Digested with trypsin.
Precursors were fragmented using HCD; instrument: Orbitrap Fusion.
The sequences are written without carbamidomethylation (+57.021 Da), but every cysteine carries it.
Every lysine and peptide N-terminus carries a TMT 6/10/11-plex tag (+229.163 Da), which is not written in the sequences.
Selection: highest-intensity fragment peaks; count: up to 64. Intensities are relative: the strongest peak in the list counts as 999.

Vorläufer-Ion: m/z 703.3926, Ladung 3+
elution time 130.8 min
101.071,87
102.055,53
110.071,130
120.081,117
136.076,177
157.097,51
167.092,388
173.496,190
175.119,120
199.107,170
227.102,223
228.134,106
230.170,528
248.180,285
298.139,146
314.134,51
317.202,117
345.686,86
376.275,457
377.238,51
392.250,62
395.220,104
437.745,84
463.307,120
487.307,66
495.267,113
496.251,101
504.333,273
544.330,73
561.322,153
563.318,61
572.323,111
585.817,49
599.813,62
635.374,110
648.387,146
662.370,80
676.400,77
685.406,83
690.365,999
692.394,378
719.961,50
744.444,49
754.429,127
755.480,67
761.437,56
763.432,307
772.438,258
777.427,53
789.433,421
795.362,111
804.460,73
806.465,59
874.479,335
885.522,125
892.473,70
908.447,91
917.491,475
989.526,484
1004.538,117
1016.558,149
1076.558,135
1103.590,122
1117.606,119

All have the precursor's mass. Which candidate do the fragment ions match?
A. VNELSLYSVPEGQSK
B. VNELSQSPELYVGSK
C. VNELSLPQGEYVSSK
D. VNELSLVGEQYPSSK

A

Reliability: very high
Peak identities: intact tag (230.170); y1 (376.275); y6 (874.479); b5 (772.438); imm. Y (136.076); y4 (648.387); b5-18 (754.429); b6 (885.522); y2 (463.307); b8-18 (1117.606); b3 (572.323); imm. Q (101.071); y6^2 (437.745); b4 (685.406); a3 (544.330); imm. E (102.055); y5 (777.427); a5 (744.444)